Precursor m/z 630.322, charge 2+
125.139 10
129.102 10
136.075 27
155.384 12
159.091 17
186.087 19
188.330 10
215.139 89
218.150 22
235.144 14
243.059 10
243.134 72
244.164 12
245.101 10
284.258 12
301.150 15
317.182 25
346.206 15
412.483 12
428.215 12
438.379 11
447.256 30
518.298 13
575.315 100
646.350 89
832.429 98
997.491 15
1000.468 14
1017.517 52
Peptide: LEGQWAGATQAK (confident, 99%)
PTMs: none
Matched intensity: 77%
Bonds covered: 8 of 11
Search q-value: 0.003
Observed mass: 1258.629 Da
Specificity: one end was not made by the enzyme
Order not fixed by the main ion series: L1-E2, G3-Q4, A11-K12
Fragment ions:
ion	m/z
y2	218.150
y3	346.206
y4	447.256
y5	518.298
y6	575.315
y7	646.350
y8	832.429
y10	1017.517
b2	243.134
b4	428.215
y1-H2O	129.102
a2	215.139
int. GQ	186.087
int. ATQ	301.150
immonium W	159.091

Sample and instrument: Proteins were cut into peptides with trypsin. Acquired on Q Exactive HF with HCD.